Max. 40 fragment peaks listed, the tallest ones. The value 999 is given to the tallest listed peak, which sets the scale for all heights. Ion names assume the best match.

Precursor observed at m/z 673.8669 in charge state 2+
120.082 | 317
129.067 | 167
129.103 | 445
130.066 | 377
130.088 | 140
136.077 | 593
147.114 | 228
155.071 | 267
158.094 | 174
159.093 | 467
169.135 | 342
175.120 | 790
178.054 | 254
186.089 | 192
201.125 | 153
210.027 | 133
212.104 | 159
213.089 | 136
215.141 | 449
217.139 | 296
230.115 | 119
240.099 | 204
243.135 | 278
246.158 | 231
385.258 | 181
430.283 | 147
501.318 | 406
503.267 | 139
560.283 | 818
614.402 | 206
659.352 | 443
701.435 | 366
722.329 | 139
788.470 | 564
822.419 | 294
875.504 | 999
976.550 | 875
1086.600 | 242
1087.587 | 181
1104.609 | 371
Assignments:
  175.120 y1 +R
  430.283 y4 +AAL
  501.318 y5 +A
  614.402 y6 +L
  701.435 y7 +S
  788.470 y8 +S
  875.504 y9 +S
  976.550 y10 +T
  1104.609 y11 +Q
  243.135 b2 +LE
  158.094 y1-NH3
  1086.600 y11-H2O
  1087.587 y11-NH3
  215.141 a2
  201.125 SL internal
  212.104 QT-H2O internal
  230.115 QT internal
Top hit: LEQTSSSLAAALR
Certainty: confident, 99%
Other possibilities: -
Mods: none | Chemical formula: C56H99N17O21 | Theoretical neutral mass: 1345.7201 Da | Mass error: -0.7 ppm | Bond coverage: 9 of 12 | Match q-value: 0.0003 | Neutral mass: 1345.719 Da

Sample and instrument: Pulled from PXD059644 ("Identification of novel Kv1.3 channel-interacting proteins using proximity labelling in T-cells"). The biological material was derived from Homo sapiens. The sample: strain: Jurkat clone E6-1; material: cells; medium: RPMI-1640 with 10% FBS. Cleavage enzyme: trypsin. Source instrument: Q Exactive. Fragment peaks have been charge-reduced to 1+ wherever their charge could be determined.